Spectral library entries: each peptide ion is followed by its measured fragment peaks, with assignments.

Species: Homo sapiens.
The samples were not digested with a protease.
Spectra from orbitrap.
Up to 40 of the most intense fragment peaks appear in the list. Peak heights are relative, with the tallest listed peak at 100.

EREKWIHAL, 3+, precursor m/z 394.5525
83.71:8
84.05:17 = imm E-H2O
84.08:12 = imm K-NH3
86.10:81 = imm L/I
100.11:13
101.07:10
110.07:26 = imm H
120.08:10
129.10:16
130.80:13
130.81:8
132.10:26 = y1
159.07:11
159.09:9 = imm W
203.14:10 = y2
235.14:19
246.02:9
249.10:19
253.14:11
263.14:12 = b4-H2O^2
334.11:15
340.20:10 = y3
352.12:10
389.17:8
397.20:11
397.69:14
507.27:23
517.77:9
543.29:12 = b4
622.33:9
789.44:10
933.51:9
951.51:54 = a7
961.50:33 = b7-H2O
979.51:100 = b7
1022.55:13 = a8
1050.55:26 = b8
1068.56:20
1163.63:19
1181.64:20 = precursor
Probability correct: 99%

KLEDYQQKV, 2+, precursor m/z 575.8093
83.71:12
84.05:16 = imm E-H2O
84.08:77 = imm K-NH3
86.10:68 = imm L/I
89.06:20
102.06:21 = imm E
110.07:15
118.09:12 = y1
129.10:91
130.79:12
133.09:26
136.08:41 = imm Y
155.08:12
173.09:68
182.08:36
201.09:47
201.12:17
229.12:16
253.12:12
267.11:27
316.11:43
366.18:67
418.05:33
526.28:13
526.78:18
541.12:24
567.30:14 = precursor-NH3^2
609.34:25
723.38:77
780.39:15 = y6
800.39:21
805.39:12
836.46:39
899.45:12
909.43:44 = y7
951.49:100
970.50:21
1022.52:42 = y8
1033.51:30
1134.58:47
Probability correct: 99%

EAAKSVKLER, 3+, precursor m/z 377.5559
120.08:5
129.10:100
136.08:11
155.08:18
159.11:6
173.09:8 = a2
175.12:29 = y1
183.11:6
183.15:3
200.14:11 = internal-AK
226.12:3
287.14:3 = y2-NH3
304.16:21 = y2
315.18:3
331.14:3
365.15:5
382.21:6 = b4-H2O
417.25:56 = y3
427.23:3
432.26:4
433.22:10
451.23:9
469.24:17 = b5-H2O
522.31:4
528.32:11 = y4-NH3
540.32:4
545.34:38 = y4
550.30:4
568.31:6 = b6-H2O
644.41:11 = y5
656.35:11
731.44:54 = y6
842.51:4 = y7-NH3
859.54:15 = y7
860.42:11
901.56:7
930.57:13 = y8
976.50:3
1001.62:8 = y9
1112.65:18
Probability correct: 99%

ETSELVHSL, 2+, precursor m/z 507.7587
120.08:20
129.10:27
136.08:43
140.07:56
158.08:24
166.06:9
171.08:14
182.08:24
185.09:46
189.09:22
195.08:24
199.07:22
203.10:29 = a2
213.09:19 = b2-H2O
217.08:46
219.14:10 = y2
220.11:9
225.10:35
231.10:9 = b2
237.14:45
254.11:10
329.10:14
333.16:12
338.18:43 = y3-H2O
350.22:26 = internal-LVH
356.19:100 = y3
393.14:12
437.25:22 = y4-H2O
455.26:24 = y4
538.30:11
566.29:15
568.35:25 = y5
618.31:11
659.33:25 = b6
679.38:21 = y6-H2O
689.38:14
697.39:11 = y6
784.42:13 = y7
832.41:19
839.49:18
Probability correct: 99%

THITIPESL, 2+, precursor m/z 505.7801
70.07:24 = imm P
72.08:30
83.69:8
83.71:17
84.08:9
86.10:100 = imm L/I
102.06:6 = imm E
104.05:8
110.07:7 = imm H
118.09:16
120.08:10
129.10:20
130.76:6
130.77:7
130.78:15
130.79:11
132.10:27 = y1
136.08:28
143.12:17
173.13:8
187.11:6
199.18:19
201.12:6 = y2-H2O
205.12:12
215.14:6 = internal-IT
219.13:18 = y2
227.10:11 = internal-PE
227.18:14
239.11:10 = b2
243.13:6
279.14:19
352.20:8 = b3
374.21:8
435.23:15 = b4-H2O
453.25:8 = b4
489.88:9
548.32:24 = b5-H2O
566.33:12 = b5
626.36:9
785.49:7
Probability correct: 99%